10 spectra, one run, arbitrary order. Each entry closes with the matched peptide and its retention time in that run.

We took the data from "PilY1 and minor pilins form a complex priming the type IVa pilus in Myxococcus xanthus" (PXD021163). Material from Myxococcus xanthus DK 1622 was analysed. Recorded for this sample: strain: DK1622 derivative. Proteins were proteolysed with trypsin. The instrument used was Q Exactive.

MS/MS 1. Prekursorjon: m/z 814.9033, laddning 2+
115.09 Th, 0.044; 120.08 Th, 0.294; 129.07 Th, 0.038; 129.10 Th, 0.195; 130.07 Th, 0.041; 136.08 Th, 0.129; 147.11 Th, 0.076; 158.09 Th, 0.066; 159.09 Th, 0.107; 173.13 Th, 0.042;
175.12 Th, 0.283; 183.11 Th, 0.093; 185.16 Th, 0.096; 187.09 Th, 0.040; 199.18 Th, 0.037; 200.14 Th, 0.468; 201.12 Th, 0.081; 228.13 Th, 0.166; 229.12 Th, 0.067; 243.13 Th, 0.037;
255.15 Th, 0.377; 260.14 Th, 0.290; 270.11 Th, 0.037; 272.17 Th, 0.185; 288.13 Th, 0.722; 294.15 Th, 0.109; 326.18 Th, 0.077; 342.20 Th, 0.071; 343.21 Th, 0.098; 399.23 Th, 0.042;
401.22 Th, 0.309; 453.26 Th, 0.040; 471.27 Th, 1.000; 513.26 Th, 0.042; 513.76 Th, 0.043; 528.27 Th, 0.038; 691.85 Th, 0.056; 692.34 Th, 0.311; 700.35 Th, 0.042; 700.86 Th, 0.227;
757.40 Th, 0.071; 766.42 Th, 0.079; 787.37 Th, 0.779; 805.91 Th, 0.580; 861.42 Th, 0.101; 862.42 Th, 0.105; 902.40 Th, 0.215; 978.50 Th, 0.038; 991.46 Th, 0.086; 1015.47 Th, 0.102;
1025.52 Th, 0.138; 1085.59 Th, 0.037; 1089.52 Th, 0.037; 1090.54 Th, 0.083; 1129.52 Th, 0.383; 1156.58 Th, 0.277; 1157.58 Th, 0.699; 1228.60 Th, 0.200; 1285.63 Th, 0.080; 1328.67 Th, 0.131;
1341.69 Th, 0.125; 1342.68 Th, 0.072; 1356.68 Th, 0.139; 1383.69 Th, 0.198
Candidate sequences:
  TWLVNLDPAENSNR (secure)
Assigned peaks: y1-NH3+ 158.09 | Imm-W 159.09 | y1+ 175.12 | a2+ 260.14 | b2+ 288.13 | b3+ 401.22 | y7+ 787.37 | precursor-H2O++ 805.91 | y8+ 902.40 | y9+ 1015.47 | y10+ 1129.52 | y11+ 1228.60 | y12+ 1341.69
Retention time: 72.9 min

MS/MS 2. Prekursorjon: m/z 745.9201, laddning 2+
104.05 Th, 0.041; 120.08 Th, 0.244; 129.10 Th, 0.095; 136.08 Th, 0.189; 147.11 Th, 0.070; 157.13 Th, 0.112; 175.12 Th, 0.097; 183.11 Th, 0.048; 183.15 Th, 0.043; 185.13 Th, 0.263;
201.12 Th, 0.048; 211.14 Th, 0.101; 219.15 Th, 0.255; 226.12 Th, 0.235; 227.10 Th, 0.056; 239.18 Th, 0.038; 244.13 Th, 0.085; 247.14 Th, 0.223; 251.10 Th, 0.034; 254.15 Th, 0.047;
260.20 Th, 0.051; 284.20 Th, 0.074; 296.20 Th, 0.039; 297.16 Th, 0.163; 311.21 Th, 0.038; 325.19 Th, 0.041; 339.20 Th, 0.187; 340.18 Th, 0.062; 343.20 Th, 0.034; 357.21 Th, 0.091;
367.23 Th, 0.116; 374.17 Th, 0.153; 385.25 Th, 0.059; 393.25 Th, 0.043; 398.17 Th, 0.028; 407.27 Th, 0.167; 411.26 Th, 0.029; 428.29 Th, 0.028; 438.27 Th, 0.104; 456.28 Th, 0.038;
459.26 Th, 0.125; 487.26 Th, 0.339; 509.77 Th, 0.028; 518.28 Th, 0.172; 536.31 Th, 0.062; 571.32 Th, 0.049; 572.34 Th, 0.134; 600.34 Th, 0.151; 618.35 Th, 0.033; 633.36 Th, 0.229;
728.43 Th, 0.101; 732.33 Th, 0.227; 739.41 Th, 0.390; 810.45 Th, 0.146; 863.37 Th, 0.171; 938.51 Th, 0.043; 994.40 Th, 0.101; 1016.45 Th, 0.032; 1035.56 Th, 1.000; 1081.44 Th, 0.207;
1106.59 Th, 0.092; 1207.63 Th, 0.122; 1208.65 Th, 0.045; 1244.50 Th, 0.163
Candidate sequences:
  ALVTAPQAPAPEVAR (secure)
Assigned peaks: a2+ 157.13 | y1+ 175.12 | b2+ 185.13 | b3+ 284.20 | internal APQ 297.16 | b4-H2O+ 367.23 | b4+ 385.25 | a5+ 428.29 | b5-H2O+ 438.27 | b5+ 456.28 | y10-NH3++ 509.77 | y10++ 518.28 | y5+ 571.32 | y7+ 739.41 | y8+ 810.45 | y9+ 938.51 | y10+ 1035.56 | y11+ 1106.59 | y12+ 1207.63
Probable second peptide in the scan: VFYSMMGNEQER (2+, m/z 745.82): b2+ 247.14 | y6+ 732.33 | y7+ 863.37 | y8+ 994.40 | y9+ 1081.44 | y10+ 1244.50
Retention time: 46.4 min

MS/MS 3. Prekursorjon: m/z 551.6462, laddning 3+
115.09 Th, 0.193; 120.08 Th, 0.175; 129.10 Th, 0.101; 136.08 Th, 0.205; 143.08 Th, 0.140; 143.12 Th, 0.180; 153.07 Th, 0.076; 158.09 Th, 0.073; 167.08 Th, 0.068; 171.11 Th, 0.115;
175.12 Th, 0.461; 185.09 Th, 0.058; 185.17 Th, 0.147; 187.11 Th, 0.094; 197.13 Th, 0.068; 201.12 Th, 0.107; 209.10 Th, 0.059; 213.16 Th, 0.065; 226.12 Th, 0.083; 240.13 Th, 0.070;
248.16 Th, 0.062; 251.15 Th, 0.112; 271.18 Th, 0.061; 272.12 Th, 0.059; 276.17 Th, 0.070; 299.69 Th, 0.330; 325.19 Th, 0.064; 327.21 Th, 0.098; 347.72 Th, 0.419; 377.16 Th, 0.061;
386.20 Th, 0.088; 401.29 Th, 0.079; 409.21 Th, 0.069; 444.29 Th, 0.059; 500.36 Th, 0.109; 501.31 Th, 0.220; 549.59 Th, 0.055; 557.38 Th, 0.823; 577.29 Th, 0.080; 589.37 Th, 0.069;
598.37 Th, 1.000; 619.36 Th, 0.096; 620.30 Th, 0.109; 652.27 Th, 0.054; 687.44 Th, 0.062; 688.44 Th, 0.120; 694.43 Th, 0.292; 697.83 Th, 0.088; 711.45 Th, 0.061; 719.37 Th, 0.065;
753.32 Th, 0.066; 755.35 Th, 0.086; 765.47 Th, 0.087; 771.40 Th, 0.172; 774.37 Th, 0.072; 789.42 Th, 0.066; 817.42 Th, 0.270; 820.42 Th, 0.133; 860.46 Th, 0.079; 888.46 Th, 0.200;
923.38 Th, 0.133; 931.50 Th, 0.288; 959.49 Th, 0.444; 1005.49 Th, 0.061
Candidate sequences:
  GLRPTYEAAHGVIIR (secure)
Assigned peaks: internal AA-CO 115.09 | Imm-Y 136.08 | internal AA 143.08 | a2+ 143.12 | y1-NH3+ 158.09 | b2+ 171.11 | y1+ 175.12 | internal VI-CO 185.17 | internal AH 209.10 | internal VI 213.16 | y2-NH3+ 271.18 | internal EAA 272.12 | b3+ 327.21 | y6++ 347.72 | y3+ 401.29 | b7++ 409.21 | y4+ 500.36 | y5+ 557.38 | b11++ 577.29 | y6+ 694.43 | y7+ 765.47 | a7+ 789.42 | b7+ 817.42 | a8+ 860.46 | b8+ 888.46 | a9+ 931.50 | b9+ 959.49
Retention time: 38.5 min

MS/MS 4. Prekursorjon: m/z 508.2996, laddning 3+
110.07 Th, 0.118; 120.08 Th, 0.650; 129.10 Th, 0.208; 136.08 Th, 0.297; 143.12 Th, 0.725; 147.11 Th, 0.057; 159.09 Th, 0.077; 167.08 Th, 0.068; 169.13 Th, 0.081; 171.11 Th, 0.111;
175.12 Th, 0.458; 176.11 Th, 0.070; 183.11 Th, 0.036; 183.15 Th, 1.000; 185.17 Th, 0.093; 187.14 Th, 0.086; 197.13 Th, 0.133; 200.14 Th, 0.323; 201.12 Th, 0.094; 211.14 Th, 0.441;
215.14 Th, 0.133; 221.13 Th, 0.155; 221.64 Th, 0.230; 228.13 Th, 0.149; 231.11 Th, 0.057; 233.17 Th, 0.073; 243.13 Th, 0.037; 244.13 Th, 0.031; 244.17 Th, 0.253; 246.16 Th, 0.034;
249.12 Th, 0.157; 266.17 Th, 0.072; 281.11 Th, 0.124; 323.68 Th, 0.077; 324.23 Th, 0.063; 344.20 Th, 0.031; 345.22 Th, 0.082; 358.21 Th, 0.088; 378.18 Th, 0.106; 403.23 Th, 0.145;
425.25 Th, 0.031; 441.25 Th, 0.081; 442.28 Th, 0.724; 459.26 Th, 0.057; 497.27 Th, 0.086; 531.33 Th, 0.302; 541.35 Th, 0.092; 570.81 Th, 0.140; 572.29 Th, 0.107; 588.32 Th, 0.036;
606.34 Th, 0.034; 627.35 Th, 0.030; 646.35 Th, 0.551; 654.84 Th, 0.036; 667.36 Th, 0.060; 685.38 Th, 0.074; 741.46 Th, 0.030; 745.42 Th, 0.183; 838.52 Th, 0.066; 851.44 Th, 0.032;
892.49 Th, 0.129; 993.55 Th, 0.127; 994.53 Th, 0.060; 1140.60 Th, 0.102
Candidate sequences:
  LTVEEIPSLVPVAR (secure)
Assigned peaks: y1+ 175.12 | a2+ 187.14 | b2-H2O+ 197.13 | b2+ 215.14 | y4++ 221.64 | y2+ 246.16 | y3+ 345.22 | y4-NH3+ 425.25 | y4+ 442.28 | y5+ 541.35 | b5+ 572.29 | b6-H2O+ 667.36 | b6+ 685.38 | y7+ 741.46 | y8+ 838.52
Retention time: 85.4 min

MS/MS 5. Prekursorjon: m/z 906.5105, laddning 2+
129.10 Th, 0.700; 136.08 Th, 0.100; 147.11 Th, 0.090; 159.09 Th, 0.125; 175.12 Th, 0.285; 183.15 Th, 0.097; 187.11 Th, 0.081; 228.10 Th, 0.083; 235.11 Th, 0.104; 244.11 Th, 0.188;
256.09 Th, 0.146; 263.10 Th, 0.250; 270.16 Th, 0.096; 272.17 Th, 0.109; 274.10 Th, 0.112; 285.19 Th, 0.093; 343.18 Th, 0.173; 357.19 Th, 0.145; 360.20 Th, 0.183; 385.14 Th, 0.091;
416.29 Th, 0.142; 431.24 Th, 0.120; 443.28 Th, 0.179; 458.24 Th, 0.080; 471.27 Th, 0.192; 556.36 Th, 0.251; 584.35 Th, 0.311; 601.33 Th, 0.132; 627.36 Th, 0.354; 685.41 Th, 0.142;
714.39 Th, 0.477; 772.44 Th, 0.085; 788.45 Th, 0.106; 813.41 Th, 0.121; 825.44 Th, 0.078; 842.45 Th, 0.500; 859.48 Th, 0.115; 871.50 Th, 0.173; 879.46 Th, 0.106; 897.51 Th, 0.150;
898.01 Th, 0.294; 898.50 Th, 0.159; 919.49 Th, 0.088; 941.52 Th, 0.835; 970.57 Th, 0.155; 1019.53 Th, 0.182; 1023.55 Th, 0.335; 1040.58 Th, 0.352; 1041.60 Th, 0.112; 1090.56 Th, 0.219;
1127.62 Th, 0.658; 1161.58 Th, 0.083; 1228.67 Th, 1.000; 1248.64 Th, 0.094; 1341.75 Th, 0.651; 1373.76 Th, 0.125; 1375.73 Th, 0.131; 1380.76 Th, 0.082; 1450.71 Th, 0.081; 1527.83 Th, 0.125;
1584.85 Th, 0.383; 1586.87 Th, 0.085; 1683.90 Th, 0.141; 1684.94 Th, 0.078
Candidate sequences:
  KVGWLTSVVQSPVAGQR (secure)
Assigned peaks: Imm-W 159.09 | y1+ 175.12 | internal SV 187.11 | internal GW 244.11 | b3+ 285.19 | internal VGW 343.18 | internal GWL 357.19 | y3+ 360.20 | y4+ 431.24 | a4+ 443.28 | internal GWLT 458.24 | b4+ 471.27 | a5+ 556.36 | b5+ 584.35 | y6+ 627.36 | b6+ 685.41 | y7+ 714.39 | b7+ 772.44 | y8+ 842.45 | b8+ 871.50 | precursor-H2O++ 897.51 | precursor-H2O++ 13C 898.01 | y9+ 941.52 | b9+ 970.57 | y10+ 1040.58 | y11+ 1127.62 | y12+ 1228.67 | y13+ 1341.75 | y14+ 1527.83 | y15+ 1584.85
Retention time: 63.6 min

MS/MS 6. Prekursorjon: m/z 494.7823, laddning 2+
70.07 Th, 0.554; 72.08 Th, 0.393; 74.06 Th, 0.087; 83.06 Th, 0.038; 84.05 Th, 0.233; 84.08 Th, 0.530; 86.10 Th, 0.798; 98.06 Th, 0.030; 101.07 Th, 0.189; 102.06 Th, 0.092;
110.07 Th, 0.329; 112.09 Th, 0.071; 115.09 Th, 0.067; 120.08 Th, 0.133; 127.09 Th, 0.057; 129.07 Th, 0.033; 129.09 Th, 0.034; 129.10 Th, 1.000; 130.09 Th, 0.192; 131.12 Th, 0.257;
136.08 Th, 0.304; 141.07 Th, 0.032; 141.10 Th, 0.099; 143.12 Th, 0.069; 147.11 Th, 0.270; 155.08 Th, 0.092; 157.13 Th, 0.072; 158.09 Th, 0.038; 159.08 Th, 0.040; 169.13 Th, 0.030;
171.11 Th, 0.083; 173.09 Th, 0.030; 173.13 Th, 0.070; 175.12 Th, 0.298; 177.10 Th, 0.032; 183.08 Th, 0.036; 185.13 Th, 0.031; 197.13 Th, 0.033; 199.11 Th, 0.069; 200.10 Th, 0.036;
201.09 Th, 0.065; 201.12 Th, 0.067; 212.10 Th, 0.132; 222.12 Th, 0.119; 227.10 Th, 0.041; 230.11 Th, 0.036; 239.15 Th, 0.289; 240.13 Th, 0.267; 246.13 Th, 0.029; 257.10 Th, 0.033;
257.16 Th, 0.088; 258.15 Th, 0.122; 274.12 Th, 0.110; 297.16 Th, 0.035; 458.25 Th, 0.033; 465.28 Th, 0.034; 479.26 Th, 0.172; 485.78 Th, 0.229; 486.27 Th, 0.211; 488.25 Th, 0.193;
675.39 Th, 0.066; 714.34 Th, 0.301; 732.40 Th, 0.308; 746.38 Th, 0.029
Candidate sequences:
  QKGPVGFQK (secure)
Assigned peaks: Imm-P 70.07 | Imm-V 72.08 | Imm-Q-NH3 84.05 | Imm-K-NH3 84.08 | a1+ 101.07 | Imm-F 120.08 | y1-H2O+ 129.10 | y1-NH3+ 130.09 | y1+ 147.11 | b2-H2O+ 239.15 | y4++ 240.13 | b2+ 257.16 | y2-NH3+ 258.15 | b3-NH3+ 297.16 | y4+ 479.26 | precursor-H2O++ 485.78 | precursor-NH3++ 486.27 | y7+ 732.40
Retention time: 12.9 min

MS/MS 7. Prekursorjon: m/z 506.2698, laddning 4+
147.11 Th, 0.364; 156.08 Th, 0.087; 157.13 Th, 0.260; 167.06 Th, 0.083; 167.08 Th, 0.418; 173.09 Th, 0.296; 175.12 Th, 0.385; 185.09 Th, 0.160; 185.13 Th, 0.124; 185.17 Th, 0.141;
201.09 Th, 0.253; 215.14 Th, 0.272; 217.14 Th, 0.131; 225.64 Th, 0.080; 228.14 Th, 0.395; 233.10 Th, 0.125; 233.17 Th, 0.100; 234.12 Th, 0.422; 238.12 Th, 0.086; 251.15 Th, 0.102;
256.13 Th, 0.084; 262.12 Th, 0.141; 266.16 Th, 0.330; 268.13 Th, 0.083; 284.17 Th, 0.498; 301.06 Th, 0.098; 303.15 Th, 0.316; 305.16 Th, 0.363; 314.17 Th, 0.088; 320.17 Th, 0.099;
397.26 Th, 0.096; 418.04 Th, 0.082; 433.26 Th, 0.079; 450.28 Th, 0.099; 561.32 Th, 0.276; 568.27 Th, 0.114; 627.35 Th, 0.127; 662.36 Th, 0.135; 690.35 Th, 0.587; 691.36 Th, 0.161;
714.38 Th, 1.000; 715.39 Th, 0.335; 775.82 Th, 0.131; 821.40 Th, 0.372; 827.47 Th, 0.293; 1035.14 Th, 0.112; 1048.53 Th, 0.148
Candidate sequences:
  YRLQEMLNFISTEIHK (secure)
Assigned peaks: y1+ 147.11 | internal LN 228.14 | internal NF-CO 234.12 | internal IH 251.15 | internal NF 262.12 | y2-H2O+ 266.16 | y2+ 284.17 | b2-NH3+ 303.15 | y5++ 314.17 | b2+ 320.17 | y3+ 397.26 | b3+ 433.26 | b4+ 561.32 | y5+ 627.35 | b5+ 690.35 | y6+ 714.38 | b6+ 821.40 | y7+ 827.47 | b8+ 1048.53
Retention time: 97.3 min

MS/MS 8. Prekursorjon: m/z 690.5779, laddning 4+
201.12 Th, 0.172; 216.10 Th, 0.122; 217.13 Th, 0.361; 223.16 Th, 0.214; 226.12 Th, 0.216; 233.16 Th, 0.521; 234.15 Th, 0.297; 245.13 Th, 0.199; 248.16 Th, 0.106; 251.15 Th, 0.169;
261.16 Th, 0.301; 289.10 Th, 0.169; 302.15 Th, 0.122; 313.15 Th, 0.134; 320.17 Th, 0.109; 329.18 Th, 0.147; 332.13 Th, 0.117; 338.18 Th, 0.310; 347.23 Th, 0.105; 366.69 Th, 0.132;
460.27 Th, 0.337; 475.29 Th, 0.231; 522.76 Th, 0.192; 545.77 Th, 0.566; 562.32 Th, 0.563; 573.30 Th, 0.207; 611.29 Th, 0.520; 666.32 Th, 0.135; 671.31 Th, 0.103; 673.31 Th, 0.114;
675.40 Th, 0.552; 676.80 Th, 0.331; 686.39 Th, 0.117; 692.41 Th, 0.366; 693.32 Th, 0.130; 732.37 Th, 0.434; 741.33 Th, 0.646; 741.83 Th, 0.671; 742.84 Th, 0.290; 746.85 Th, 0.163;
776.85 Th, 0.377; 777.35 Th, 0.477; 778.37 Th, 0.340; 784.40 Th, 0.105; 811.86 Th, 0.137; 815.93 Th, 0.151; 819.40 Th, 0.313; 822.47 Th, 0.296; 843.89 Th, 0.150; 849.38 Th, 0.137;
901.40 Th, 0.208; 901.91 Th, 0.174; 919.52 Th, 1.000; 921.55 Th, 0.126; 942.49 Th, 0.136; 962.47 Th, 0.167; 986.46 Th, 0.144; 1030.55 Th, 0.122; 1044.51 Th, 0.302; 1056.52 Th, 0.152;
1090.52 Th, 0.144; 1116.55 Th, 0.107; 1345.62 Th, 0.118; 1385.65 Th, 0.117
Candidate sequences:
  SIHWMGHIQMMEAC(+57.02)QPFLSGAISK (secure)
Assigned peaks: b2+ 201.12 | internal SGA 216.10 | internal PF-CO 217.13 | internal IH-CO 223.16 | internal QP 226.12 | internal FL-CO 233.16 | y2+ 234.15 | internal PF 245.13 | internal IH 251.15 | internal FL 261.16 | internal C(+57.02)Q 289.10 | b3-H2O+ 320.17 | internal LSGA 329.18 | internal MEA 332.13 | b3+ 338.18 | y3+ 347.23 | y9++ 460.27 | y5+ 475.29 | b9++ 545.77 | y6+ 562.32 | internal PFLSGA 573.30 | b10++ 611.29 | y7+ 675.40 | b11++ 676.80 | b12++ 741.33 | b12++ 13C 741.83 | b13++ 776.85 | b13++ 13C 777.35 | y8+ 822.47 | b7+ 849.38 | y9+ 919.52 | b8+ 962.47 | y10-NH3+ 1030.55 | b9+ 1090.52
Retention time: 81.3 min

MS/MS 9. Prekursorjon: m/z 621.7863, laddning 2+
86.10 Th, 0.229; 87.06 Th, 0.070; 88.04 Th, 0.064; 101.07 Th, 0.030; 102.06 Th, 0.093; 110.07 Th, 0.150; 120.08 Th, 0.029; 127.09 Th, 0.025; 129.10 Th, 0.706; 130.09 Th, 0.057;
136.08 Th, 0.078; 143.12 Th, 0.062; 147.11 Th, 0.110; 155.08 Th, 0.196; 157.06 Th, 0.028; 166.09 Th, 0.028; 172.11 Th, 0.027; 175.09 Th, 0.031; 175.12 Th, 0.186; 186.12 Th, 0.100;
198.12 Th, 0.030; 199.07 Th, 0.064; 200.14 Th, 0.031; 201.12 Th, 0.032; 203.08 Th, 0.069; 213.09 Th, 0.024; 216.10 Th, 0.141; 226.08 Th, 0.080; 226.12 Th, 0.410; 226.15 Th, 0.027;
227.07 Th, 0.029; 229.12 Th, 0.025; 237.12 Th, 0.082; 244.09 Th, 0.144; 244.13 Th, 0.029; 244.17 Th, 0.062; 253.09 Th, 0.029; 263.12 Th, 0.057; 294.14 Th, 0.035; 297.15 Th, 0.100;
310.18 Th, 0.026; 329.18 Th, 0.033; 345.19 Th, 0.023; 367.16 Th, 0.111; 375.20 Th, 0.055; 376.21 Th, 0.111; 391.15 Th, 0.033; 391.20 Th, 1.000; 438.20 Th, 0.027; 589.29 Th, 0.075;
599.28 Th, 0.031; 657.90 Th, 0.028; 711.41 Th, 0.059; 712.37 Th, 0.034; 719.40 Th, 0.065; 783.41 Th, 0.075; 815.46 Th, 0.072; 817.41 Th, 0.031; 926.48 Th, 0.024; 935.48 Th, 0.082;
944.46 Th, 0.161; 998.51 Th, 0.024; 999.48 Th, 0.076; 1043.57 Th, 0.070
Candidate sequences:
  NESEALM(+15.99)AAYK (secure)
Assigned peaks: Imm-L/I 86.10 | a1+ 87.06 | Imm-E 102.06 | y1-H2O+ 129.10 | y1-NH3+ 130.09 | Imm-Y 136.08 | y1+ 147.11 | a2+ 216.10 | b2-H2O+ 226.08 | b2-NH3+ 227.07 | b2+ 244.09 | y2+ 310.18 | y5+ 599.28 | y6+ 712.37 | y7+ 783.41 | y9-CH4SO+ 935.48 | y9+ 999.48
Retention time: 29.2 min

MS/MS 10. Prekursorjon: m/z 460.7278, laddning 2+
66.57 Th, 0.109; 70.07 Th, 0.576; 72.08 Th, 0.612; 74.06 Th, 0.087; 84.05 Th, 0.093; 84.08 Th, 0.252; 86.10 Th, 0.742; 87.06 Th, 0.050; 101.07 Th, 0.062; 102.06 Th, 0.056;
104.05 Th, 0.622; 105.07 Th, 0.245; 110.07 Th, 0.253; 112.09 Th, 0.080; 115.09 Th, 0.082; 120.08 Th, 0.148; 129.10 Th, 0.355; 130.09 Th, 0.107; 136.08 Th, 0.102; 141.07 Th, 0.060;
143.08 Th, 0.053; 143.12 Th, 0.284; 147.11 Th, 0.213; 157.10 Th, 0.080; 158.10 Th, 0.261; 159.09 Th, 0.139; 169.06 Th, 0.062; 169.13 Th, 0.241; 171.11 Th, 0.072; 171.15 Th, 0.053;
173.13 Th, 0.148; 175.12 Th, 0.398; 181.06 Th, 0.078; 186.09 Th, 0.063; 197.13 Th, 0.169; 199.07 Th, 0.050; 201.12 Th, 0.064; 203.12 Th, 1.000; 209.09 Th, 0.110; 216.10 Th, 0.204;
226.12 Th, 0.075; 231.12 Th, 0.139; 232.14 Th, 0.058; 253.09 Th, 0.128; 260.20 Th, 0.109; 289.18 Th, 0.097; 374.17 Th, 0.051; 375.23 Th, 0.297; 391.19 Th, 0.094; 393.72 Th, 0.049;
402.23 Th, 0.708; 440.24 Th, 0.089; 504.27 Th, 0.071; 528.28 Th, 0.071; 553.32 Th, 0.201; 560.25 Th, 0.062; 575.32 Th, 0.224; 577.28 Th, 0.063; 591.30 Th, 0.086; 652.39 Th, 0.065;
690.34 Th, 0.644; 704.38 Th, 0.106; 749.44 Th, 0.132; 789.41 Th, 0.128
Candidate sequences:
  MVDALSER (secure)
Assigned peaks: Imm-V 72.08 | Imm-E-H2O 84.05 | Imm-L/I 86.10 | Imm-E 102.06 | Imm-M 104.05 | Imm-R-NH3 112.09 | y1+ 175.12 | a2+ 203.12 | b2+ 231.12 | y3-NH3+ 374.17 | y3+ 391.19 | y4+ 504.27 | y5+ 575.32 | y6+ 690.34 | y7+ 789.41
Retention time: 25.9 min